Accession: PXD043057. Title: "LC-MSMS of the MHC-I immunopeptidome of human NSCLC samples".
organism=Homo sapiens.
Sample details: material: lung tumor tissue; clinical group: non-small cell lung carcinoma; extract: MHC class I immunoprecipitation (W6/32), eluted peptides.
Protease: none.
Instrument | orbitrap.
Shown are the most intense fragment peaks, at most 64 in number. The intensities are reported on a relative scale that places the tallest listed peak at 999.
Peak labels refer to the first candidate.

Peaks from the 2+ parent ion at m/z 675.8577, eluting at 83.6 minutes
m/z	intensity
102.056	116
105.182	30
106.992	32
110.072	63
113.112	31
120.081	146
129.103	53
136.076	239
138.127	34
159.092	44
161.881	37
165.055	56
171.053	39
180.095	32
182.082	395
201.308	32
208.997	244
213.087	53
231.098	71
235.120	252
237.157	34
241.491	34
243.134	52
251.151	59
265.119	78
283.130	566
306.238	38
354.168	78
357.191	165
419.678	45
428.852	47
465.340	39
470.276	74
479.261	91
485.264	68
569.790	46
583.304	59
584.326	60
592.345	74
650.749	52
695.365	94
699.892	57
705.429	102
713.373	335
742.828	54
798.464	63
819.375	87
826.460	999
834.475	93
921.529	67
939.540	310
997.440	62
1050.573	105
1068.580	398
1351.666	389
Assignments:
182.082 y1
283.130 y2
235.120 b2
485.264 b4
584.326 b5
713.373 b6
357.191 b6++
826.460 b7
939.540 b8
470.276 b8++
1068.580 b9
265.119 y2-H2O
354.168 b3-H2O
695.365 b6-H2O
921.529 b8-H2O
1050.573 b9-H2O
798.464 a7
213.087 int. ET-H2O
231.098 int. ET
243.134 int. EL
251.151 int. HI
479.261 int. HIVE
102.056 imm. E
110.072 imm. H
136.076 imm. Y
Shortlist:
- HPHIVELLETY (firm, 99%)
Modified residues: none; Monoisotopic mass: 1349.6980 Da; Cleavages seen: 8 of 10; From protein: Peripheral plasma membrane protein CASK (CASK, O14936); Protein's organism: Homo sapiens; Order not shown by the fragments: H1-P2, H3-I4